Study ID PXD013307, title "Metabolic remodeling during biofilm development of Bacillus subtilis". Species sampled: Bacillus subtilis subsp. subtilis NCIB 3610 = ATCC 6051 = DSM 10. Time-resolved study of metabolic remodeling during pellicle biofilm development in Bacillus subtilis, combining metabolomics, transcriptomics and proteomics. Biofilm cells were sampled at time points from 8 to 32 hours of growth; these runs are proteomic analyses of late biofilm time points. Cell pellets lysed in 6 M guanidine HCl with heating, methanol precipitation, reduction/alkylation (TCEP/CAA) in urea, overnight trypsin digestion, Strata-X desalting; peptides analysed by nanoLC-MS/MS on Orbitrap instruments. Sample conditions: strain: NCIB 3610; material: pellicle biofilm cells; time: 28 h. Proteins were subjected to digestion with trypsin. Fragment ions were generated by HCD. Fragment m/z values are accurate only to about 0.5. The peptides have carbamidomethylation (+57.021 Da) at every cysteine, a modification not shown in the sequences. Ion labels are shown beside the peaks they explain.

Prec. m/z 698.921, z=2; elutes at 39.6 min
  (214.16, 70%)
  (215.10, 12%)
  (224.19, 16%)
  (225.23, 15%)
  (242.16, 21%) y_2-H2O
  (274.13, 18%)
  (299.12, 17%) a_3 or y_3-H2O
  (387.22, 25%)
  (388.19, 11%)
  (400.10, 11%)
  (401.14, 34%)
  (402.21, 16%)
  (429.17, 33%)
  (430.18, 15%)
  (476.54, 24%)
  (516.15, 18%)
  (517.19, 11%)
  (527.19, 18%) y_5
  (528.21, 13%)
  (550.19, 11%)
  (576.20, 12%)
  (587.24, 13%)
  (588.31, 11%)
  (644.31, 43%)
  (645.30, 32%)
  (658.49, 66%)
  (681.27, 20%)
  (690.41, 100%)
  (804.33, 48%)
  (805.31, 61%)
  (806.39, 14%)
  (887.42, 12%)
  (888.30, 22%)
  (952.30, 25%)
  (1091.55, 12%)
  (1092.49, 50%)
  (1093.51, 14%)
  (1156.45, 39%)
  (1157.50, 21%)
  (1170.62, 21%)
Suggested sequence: KVVGLCNVPIGIK [possible, 60%]
Neutral mass: 1395.827 Da